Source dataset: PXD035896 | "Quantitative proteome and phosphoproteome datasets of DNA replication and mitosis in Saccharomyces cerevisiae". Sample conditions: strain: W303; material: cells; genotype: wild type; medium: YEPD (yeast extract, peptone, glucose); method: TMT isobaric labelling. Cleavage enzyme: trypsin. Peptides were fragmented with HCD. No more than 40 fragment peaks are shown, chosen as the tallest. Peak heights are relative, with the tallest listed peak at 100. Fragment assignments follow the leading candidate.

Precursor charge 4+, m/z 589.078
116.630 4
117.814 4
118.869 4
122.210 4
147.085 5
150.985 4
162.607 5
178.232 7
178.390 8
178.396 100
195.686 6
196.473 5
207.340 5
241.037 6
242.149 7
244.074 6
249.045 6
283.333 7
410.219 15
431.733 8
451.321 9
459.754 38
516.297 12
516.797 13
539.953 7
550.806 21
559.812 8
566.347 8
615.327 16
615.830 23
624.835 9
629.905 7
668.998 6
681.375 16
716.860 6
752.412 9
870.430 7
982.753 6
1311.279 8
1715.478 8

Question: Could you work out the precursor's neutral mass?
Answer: Taking the proton mass 1.00728 off the m/z and then multiplying by 4 gives 2352.283 Da.

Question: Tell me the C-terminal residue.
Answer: Residue: lysine (K).

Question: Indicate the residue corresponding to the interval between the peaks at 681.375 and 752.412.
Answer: They sit 71.037 apart, and that matches alanine (A) (residue mass 71.037).

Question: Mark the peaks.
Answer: {"y1": 451.321, "y2": 566.347, "y3": 681.375, "y4": 752.412, "b4^2": 410.219, "b5^2": 459.754, "b6^2": 516.297, "b7^2": 559.812, "y5-H2O^2": 431.733, "b7-H2O^2": 550.806, "b8-H2O^2": 615.327, "b6^2 13C": 516.797, "b8-H2O^2 13C": 615.830}

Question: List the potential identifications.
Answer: [TMTpro]-FHTEVLSELLQADDK[TMTpro] (99%)

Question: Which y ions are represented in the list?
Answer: y1, y2, y3 and y4.

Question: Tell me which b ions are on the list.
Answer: b4, b5, b6 and b7.

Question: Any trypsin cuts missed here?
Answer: No site was missed.